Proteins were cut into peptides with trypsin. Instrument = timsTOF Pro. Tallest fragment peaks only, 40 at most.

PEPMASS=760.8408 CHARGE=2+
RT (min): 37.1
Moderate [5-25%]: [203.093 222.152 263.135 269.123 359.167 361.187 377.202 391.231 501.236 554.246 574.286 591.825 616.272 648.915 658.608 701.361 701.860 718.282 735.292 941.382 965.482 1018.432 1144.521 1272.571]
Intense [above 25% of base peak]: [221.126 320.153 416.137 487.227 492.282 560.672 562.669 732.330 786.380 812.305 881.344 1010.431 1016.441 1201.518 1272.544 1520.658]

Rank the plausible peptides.
TFAGGADDYMTKPF, firm

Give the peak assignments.
1201.518: y11, 1520.658: precursor, 786.380: y6, 1272.544: y12, 221.126: a2, 487.227: b6-H2O, 320.153: b3, 492.282: y4, 1016.441: y8, 735.292: b8, 263.135: y2, 361.187: internal MTK, 391.231: y3, 359.167: b4-H2O

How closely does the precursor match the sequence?
The expected m/z is 760.8399, making the error +1.1 ppm.

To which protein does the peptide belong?
Cell cycle transcriptional regulator CtrA (ctrA, B8H358), residues 90 to 103.

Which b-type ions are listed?
b3 and b8.

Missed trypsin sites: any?
None present.